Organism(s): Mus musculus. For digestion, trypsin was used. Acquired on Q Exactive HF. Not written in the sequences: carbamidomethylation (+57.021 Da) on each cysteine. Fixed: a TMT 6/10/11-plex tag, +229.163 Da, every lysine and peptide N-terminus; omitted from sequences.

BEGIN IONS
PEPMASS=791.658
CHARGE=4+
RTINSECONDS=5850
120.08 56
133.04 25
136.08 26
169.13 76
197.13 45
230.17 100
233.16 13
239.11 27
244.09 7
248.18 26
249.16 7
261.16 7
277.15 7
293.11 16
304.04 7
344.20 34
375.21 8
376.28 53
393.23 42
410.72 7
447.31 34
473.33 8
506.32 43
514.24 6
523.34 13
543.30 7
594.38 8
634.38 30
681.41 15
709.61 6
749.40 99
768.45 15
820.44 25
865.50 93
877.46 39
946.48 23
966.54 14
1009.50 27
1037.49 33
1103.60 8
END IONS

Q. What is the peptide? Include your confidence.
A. YLQDAGCPVFLYEFQHTPSSFAK (confident)

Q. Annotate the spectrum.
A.
m/z 376.28: y1
m/z 447.31: y2
m/z 594.38: y3
m/z 681.41: y4
m/z 768.45: y5
m/z 865.50: y6
m/z 966.54: y7
m/z 1103.60: y8
m/z 393.23: b1
m/z 506.32: b2
m/z 634.38: b3
m/z 749.40: b4
m/z 820.44: b5
m/z 877.46: b6
m/z 1037.49: b7
m/z 543.30: y8-H2O²⁺
m/z 1009.50: a7
m/z 169.13: internal-PV-CO
m/z 197.13: internal-PV
m/z 233.16: internal-FL-CO
m/z 239.11: internal-HT
m/z 244.09: internal-QD
m/z 249.16: internal-LY-CO
m/z 261.16: internal-FL
m/z 277.15: internal-LY
m/z 293.11: internal-YE
m/z 344.20: internal-PVF
m/z 514.24: internal-FQHT
m/z 120.08: imm(F)
m/z 133.04: imm(C(cam))
m/z 136.08: imm(Y)
m/z 230.17: whole tag